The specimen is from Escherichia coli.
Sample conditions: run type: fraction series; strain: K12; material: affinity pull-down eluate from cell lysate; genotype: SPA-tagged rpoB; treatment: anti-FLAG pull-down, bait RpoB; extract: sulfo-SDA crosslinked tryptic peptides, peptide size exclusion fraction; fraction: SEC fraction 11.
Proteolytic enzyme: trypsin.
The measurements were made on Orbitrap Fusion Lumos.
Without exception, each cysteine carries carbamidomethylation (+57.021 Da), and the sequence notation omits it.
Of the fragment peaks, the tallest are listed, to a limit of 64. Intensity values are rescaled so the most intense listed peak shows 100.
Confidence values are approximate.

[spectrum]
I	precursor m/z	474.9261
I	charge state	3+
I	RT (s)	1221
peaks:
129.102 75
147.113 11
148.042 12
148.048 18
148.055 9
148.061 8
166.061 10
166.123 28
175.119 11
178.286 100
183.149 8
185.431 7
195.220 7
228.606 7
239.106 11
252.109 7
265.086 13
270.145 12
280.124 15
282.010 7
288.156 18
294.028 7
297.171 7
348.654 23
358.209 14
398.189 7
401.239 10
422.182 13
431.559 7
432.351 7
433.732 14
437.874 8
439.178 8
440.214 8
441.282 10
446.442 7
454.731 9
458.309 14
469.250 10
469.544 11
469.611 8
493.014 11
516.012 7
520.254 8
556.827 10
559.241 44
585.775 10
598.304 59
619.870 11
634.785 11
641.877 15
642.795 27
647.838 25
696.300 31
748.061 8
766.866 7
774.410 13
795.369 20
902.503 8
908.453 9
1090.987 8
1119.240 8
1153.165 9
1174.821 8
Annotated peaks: [(598.30, "y10^2"), (559.24, "y4"), (696.30, "y5"), (647.84, "y11^2"), (348.65, "y5^2"), (795.37, "y6"), (288.16, "SSL internal"), (280.12, "y4^2"), (422.18, "y3"), (270.15, "SSL-H2O internal"), (175.12, "y1"), (401.24, "SSLL internal"), (469.25, "precursor-NH3^3"), (908.45, "y7"), (454.73, "y7^2"), (398.19, "y6^2")]
Shortlist:
- KVSSLLVHHCSR | near certain
Modifications: only the fixed ones; Molecular formula: C60H103N21O17S; Calculated mass: 1421.7562 Da; Precursor error: +0.2 ppm; Matched intensity: 33%; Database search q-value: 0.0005; From protein: HTH-type transcriptional regulator GadX (gadX, P58230); Location: 78-89; Organism: Escherichia coli; Precursor neutral mass: 1421.756 Da